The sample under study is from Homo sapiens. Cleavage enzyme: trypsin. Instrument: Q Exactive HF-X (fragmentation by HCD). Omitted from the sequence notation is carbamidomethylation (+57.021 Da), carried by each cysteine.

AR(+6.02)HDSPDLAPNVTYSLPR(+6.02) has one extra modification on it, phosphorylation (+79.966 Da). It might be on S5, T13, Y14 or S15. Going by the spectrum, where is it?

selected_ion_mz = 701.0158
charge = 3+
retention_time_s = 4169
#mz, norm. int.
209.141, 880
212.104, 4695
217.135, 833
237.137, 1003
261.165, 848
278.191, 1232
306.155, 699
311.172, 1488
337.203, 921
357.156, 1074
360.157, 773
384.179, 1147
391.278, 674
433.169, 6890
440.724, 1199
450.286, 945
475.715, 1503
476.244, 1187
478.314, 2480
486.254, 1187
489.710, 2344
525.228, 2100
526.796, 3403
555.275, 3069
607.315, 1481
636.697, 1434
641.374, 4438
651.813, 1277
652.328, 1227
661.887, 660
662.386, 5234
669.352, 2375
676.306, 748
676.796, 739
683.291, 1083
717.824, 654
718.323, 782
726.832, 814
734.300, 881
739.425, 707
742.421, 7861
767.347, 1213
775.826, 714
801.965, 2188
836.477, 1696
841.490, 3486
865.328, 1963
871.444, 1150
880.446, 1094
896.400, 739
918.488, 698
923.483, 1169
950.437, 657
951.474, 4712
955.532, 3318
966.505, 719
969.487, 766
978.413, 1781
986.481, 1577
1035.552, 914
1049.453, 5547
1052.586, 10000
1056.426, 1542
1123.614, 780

The modified residue is S5: AR(+6.02)HDS(+79.97)PDLAPNVTYSLPR(+6.02). Agreement with b7^2+ at 433.169, y6 at 742.421 and y9 at 1052.586 is found for S5 but not for T13. Ion evidence (b7^2+ at 433.169, y6 at 742.421 and y9 at 1052.586) fits S5, not Y14. Agreement with b7^2+ at 433.169, y6 at 742.421 and y9 at 1052.586 is found for S5 but not for S15.

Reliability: 0.99
Assignments: {"y2": 278.19, "y3": 391.28, "y4": 478.31, "y5": 641.37, "y6": 742.42, "y7": 841.49, "y8": 955.53, "y9": 1052.59, "y9^2+": 526.80, "y10": 1123.61, "b4": 486.25, "b7": 865.33, "b7^2+": 433.17, "b8": 978.41, "b8^2+": 489.71, "b9": 1049.45, "b9^2+": 525.23, "y2-NH3": 261.17, "y9-NH3": 1035.55, "y17-H3PO4^2+": 966.51, "b2-NH3": 217.14, "b5-H3PO4": 555.28, "b6-H3PO4": 652.33, "b7-H3PO4": 767.35, "b7-H3PO4^2+": 384.18, "b8-H3PO4": 880.45, "b8-H3PO4^2+": 440.72, "b9-H3PO4": 951.47, "b9-H3PO4^2+": 476.24, "internal-PN": 212.10, "internal-PNV": 311.17}